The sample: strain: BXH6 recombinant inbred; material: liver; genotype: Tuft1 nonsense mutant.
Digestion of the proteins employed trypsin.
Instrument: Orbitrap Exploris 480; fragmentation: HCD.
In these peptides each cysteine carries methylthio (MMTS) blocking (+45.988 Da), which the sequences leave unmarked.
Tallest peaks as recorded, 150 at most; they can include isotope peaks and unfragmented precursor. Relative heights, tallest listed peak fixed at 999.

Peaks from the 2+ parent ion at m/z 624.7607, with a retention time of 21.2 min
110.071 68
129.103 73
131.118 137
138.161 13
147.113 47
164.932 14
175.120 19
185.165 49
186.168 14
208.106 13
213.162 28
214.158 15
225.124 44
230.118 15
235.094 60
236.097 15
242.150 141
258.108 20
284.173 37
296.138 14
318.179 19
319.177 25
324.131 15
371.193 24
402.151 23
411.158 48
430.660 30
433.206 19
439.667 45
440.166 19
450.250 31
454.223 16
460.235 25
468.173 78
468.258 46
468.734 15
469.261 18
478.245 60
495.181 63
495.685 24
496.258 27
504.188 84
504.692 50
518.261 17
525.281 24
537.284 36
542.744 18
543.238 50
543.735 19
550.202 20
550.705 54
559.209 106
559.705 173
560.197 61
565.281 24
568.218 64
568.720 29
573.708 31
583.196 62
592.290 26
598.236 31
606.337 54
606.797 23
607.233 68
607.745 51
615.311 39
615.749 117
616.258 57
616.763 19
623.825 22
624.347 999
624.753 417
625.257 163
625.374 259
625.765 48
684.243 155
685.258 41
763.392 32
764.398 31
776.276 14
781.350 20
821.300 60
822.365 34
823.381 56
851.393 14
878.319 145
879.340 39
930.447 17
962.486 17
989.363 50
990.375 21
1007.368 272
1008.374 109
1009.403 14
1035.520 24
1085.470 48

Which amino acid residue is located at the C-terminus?
Arginine, i.e. R.

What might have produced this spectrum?
LQEGHTDCSGR
Estimated confidence: 99%

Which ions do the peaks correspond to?
y9 = 1007.368; y10-17(2+) = 559.705; y6 = 684.243; y8 = 878.319; b2 = 242.150; prec-18(2+) = 615.749; y9 iso1 = 1008.374; y10-18(2+) = 559.209; y9(2+) = 504.188; y4 = 468.173; Imm-H = 110.071; y10(2+) = 568.218; y9-18(2+) = 495.181; y5 = 583.196; y7 = 821.300; y9-18 = 989.363; y9(2+) iso1 = 504.692; y7(2+) = 411.158; y8(2+) = 439.667; b2-17 = 225.124; y8-18(2+) = 430.660; y10(2+) iso1 = 568.720; y3 = 319.177; b3 = 371.193; b5 = 565.281; y9-18(2+) iso1 = 495.685; y7-18(2+) = 402.151; y9-18 iso1 = 990.375; internal QE = 258.108; b7 = 781.350; y8(2+) iso1 = 440.166; y1 = 175.120; internal EGH = 324.131; a2 = 214.158; internal GHT = 296.138